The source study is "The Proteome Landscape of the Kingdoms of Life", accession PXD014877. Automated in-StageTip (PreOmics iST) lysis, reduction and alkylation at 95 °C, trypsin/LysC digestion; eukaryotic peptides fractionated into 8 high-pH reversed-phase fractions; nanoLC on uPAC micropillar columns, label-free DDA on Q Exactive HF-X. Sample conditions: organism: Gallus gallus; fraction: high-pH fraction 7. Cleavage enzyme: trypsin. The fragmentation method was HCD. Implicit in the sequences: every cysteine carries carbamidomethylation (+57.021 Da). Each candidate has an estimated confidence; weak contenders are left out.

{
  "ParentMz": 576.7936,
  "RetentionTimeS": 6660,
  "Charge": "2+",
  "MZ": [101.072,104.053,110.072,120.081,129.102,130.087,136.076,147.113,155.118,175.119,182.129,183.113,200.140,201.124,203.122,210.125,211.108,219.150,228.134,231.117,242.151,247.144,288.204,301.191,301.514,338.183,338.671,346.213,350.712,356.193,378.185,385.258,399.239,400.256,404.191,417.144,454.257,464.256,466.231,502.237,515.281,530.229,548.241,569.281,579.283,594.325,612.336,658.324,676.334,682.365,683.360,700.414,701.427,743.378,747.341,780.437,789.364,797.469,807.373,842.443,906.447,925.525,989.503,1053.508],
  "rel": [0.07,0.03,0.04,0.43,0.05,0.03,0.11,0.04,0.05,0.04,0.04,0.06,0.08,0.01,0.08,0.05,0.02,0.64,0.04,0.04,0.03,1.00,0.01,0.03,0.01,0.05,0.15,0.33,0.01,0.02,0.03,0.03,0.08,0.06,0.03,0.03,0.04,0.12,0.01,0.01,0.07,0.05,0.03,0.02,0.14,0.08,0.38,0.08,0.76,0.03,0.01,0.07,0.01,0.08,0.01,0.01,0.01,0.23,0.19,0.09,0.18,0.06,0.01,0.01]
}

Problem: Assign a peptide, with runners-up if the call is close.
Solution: VFVMPN[+0.9840]GM[+15.9949]LK [very strong]

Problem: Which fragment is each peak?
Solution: 147.113 -> y1, 464.256 -> y4, 579.283 -> y5, 676.334 -> y6, 338.671 -> y6^2, 807.373 -> y7, 404.191 -> y7^2, 906.447 -> y8, 1053.508 -> y9, 247.144 -> b2, 346.213 -> b3, 129.102 -> y1-H2O, 130.087 -> y1-NH3, 400.256 -> y4-CH4SO, 515.281 -> y5-CH4SO, 612.336 -> y6-CH4SO, 743.378 -> y7-CH4SO, 842.443 -> y8-CH4SO, 219.150 -> a2, 203.122 -> VM-CO internal, 231.117 -> VM internal, 378.185 -> FVM internal, 417.144 -> PN[+0.9840]GM[+15.9949] internal, 530.229 -> PN[+0.9840]GM[+15.9949]L internal, 104.053 -> immonium M, 120.081 -> immonium F